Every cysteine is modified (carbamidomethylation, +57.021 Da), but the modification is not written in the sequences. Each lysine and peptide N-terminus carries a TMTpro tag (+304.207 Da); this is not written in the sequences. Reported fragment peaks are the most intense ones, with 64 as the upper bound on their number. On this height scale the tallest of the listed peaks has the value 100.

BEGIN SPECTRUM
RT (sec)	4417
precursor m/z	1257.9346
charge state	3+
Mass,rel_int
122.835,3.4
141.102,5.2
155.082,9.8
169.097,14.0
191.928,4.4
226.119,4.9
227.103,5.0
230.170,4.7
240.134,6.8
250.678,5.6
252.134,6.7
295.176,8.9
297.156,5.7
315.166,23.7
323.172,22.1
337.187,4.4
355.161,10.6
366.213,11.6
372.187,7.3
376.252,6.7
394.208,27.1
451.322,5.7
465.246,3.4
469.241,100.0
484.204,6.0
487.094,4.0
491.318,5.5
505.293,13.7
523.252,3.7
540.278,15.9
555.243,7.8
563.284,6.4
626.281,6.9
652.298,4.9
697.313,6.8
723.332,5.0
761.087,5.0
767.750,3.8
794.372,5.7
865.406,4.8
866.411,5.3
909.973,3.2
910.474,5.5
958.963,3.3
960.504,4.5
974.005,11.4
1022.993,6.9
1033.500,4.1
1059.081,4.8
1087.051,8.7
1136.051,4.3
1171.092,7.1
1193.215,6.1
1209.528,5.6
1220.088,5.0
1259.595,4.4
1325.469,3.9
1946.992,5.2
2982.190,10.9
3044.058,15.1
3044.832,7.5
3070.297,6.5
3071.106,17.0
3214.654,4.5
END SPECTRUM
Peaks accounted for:
y4: 315.17
y5: 372.19
y6: 469.24
y7: 540.28
b1: 376.25
b2: 505.29
b12^2+: 958.96
b13^2+: 1022.99
b15^2+: 1136.05
b17^2+: 1220.09
y4-H2O: 297.16
b12-H3PO4^2+: 909.97
b13-H3PO4: 1946.99
b13-H3PO4^2+: 974.01
b15-H3PO4^2+: 1087.05
b17-H3PO4^2+: 1171.09
b18-H2O^2+: 1259.60
internal-APG: 226.12
internal-APA: 240.13
internal-PGP: 252.13
internal-APGP: 323.17
internal-PAPA: 337.19
internal-EQP: 355.16
internal-PGPAA: 394.21
internal-EEQP: 484.20
internal-PAPEQ: 523.25
internal-PEQEA: 555.24
internal-PEPAPA: 563.28
internal-PEQEAA: 626.28
internal-PAPEQE: 652.30
b12-H3PO4^2+ isotope: 910.47
Leading candidate: AEPEKS(ph)EGAAEEQPEPAPAPEQEAAAPGPAAG
Estimated probability: 90%
Mods: phosphorylation on S6
Formula: C146[13C]14H250N37[15N]4O61P
Calculated monoisotopic mass: 3770.7810 Da
Mass error: +0.3 ppm
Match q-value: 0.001
Protein: Brain acid soluble protein 1 (Basp1, Q91XV3)
Protein positions: 87-118
Organism: Mus musculus
Order taken from the database: P3-E12, P14-E15, P16-A17, P18-A25, P29-G32

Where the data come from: This one is from Mus musculus. The sample: material: whole brain; time: postnatal day 21; extract: phosphopeptide immunoaffinity enrichment. The digest was prepared with trypsin. The instrument in this experiment was Orbitrap Fusion; ions were fragmented by HCD.